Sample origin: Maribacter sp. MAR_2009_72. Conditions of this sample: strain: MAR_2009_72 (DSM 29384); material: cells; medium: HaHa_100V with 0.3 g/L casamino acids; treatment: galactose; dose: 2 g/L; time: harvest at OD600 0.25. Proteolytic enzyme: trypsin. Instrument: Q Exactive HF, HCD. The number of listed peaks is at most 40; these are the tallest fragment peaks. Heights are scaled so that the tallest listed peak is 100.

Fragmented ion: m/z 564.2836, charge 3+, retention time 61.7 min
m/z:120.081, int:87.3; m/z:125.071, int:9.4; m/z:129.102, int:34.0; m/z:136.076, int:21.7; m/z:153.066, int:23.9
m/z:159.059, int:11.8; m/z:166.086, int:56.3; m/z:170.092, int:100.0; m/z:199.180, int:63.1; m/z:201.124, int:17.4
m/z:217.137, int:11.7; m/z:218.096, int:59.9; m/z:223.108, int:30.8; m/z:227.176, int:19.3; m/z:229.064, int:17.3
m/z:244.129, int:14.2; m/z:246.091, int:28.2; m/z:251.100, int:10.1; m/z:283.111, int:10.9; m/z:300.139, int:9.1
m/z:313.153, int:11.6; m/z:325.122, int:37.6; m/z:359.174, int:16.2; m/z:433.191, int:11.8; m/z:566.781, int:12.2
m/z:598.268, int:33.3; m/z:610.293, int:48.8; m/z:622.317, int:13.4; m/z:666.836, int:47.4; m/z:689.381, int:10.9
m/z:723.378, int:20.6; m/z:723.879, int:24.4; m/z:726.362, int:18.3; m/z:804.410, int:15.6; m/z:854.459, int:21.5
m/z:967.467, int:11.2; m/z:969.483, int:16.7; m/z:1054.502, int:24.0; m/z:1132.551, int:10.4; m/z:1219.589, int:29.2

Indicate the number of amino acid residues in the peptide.
Its length is 14 residues.

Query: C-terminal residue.
Phenylalanine, written F.

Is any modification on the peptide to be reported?
No modifications to list.

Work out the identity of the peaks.
166.086 y_1 +F | 313.153 y_2 +F | 598.268 y_5 +PMG | 726.362 y_6 +K | 854.459 y_7 +K | 969.483 y_8 +D | 1132.551 y_9 +Y | 566.781 y_9^2+ | 1219.589 y_10 +S | 610.293 y_10^2+ | 666.836 y_11^2+ +I | 723.378 y_12^2+ +L | 246.091 b_2 +NM | 359.174 b_3 +L | 229.064 b_2-NH3 | 218.096 a_2 | 199.180 int. LI-CO | 201.124 int. IS | 223.108 int. SY-CO | 227.176 int. LI | 244.129 int. DK | 251.100 int. SY | 433.191 int. PMGF | 120.081 imm. F | 136.076 imm. Y | 723.879 y_12^2+ M+1

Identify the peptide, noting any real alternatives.
NMLISYDKKPMGFF
Certainty: firm, 99%

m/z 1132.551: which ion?
m/z 1132.551, ion y_9, the last 9 residues (YDKKPMGFF), charge 1+.

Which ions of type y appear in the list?
y1, y2, y5, y6, y7, y8, y9, y10, y11 and y12.